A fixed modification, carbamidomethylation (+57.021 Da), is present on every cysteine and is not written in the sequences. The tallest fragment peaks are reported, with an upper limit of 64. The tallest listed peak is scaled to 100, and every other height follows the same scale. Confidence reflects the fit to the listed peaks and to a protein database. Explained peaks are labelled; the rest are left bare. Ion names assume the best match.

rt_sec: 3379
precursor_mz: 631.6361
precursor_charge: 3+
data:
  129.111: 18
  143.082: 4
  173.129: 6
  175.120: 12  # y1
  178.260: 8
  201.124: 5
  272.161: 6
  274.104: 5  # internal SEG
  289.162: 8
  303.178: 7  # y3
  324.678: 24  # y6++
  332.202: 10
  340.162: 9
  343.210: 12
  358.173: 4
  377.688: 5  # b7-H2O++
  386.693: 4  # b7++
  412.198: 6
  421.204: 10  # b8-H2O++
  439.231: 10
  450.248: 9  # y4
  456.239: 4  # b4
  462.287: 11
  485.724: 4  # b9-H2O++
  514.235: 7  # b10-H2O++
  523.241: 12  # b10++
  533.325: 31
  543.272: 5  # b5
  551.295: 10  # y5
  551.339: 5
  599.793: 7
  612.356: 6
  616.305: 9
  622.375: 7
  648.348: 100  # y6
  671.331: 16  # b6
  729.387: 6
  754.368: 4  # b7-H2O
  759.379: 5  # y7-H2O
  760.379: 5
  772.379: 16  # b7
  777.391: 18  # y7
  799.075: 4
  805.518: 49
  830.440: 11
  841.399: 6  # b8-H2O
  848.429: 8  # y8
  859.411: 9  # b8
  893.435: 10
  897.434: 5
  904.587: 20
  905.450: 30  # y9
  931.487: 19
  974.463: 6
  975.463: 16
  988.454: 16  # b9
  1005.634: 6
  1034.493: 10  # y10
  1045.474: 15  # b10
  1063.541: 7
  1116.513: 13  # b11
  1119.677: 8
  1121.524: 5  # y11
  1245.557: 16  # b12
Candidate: RPMASQTSEGAEPTFAGR
Posterior probability: 0.99
Elemental formula: C78H125N25O28S | Error: +1.0 ppm | Protein's organism: Rhizobium etli | Precursor neutral mass: 1891.886 Da

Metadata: Species sampled: Rhizobium etli CFN 42. The sample: strain: CFN42; material: free-living cells; setting: free-living culture; time: 6 h growth; medium: minimal medium with ammonium chloride and succinate. The peptides result from digestion with trypsin. Mass spectrometer: LTQ. Fragmentation method: HCD.